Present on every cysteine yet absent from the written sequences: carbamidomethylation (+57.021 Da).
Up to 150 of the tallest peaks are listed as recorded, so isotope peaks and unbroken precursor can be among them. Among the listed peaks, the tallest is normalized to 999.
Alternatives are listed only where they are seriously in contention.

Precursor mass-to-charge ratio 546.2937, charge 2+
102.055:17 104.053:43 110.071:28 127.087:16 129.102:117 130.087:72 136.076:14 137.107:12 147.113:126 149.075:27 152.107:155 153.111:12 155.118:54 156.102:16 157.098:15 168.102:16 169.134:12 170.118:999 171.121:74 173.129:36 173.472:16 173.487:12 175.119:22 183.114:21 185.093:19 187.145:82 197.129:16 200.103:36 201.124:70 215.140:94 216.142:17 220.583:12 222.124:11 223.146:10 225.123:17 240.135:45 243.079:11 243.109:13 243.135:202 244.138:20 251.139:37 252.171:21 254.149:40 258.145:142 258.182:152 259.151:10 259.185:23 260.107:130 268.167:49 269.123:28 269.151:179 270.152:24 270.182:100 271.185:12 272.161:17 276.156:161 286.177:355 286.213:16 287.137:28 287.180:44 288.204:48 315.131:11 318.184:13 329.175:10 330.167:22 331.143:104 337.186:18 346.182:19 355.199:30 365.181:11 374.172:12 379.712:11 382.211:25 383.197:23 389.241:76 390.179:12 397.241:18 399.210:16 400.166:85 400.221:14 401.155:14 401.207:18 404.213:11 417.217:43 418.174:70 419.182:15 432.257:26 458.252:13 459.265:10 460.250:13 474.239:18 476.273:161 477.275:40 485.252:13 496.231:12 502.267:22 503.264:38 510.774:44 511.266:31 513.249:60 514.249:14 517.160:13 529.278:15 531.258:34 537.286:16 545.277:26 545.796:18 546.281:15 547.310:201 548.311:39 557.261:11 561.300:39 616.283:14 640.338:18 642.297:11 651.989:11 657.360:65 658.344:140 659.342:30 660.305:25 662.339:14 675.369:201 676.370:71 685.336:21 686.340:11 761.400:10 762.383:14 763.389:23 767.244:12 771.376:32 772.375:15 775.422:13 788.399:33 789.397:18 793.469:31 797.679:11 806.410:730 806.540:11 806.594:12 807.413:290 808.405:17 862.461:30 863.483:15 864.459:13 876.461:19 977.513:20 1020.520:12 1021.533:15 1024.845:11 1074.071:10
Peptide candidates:
#1 AK(hib)MQASIEK [probable]
Monoisotopic mass: 1090.5692 Da
Mass error: +3.3 ppm
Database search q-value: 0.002
Precursor neutral mass: 1090.573 Da
Annotation:
* 806.410 = y7
* 286.177 = b2
* 807.413 = y7 13C
* 243.135 = internal-IE
* 675.369 = y6
* 269.151 = b2-NH3
* 476.273 = y4
* 276.156 = y2
* 258.182 = a2
* 258.145 = y2-H2O
* 658.344 = y6-NH3
* 260.107 = internal-MQ
* 147.113 = y1
* 129.102 = y1-H2O
* 331.143 = internal-MQA
* 215.140 = internal-IE-CO
* 389.241 = y3
* 130.087 = y1-NH3
* 676.370 = y6 13C
* 418.174 = internal-MQAS
* 201.124 = internal-SI
* 657.360 = y6-H2O
* 268.167 = b2-H2O
* 510.774 = y8(2+)
* 287.180 = b2 13C
* 104.053 = imm M
* 417.217 = b3
* 477.275 = y4 13C
* 254.149 = internal-ASI-H2O
* 200.103 = internal-QA
* 173.129 = internal-SI-CO
* 788.399 = y7-H2O
* 659.342 = y6-NH3 13C
* 269.123 = internal-QAS-H2O
* 287.137 = internal-QAS
* 545.277 = internal-K(hib)MQA
* 270.152 = b2-NH3 13C
* 259.185 = a2 13C
* 330.167 = internal-SIE
* 183.114 = internal-SI-H2O
* 685.336 = b6-H2O
* 244.138 = internal-IE 13C
* 346.182 = internal-K(hib)M
* 401.207 = internal-ASIE
* 474.239 = internal-K(hib)MQ
* 789.397 = y7-H2O 13C
* 102.055 = imm E
* 272.161 = internal-ASI
* 225.123 = internal-IE-H2O
* 216.142 = internal-IE-CO 13C
* 537.286 = precursor-H2O(2+)
* 399.210 = b3-H2O
* 546.281 = internal-K(hib)MQA 13C
* 419.182 = internal-MQAS 13C
* 400.221 = internal-QASI
* 318.184 = internal-K(hib)M-CO
* 686.340 = b6-H2O 13C
* 259.151 = y2-H2O 13C

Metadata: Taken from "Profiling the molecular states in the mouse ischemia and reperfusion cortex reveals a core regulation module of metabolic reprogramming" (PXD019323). The sample was sourced from Mus musculus. The study examines how lactate accumulating during the ischemia stage of ischemic stroke affects brain injury through protein lysine lactylation. Label-free proteome and lactylproteome profiling compared mouse ischemic cortex from sham mice, mice after 6 h ischemia, and mice after 1.5 h ischemia plus 24 h reperfusion, with three replicates per group. The protease used was trypsin. Mass spectrometer: Q Exactive Plus. Fragmentation method: HCD.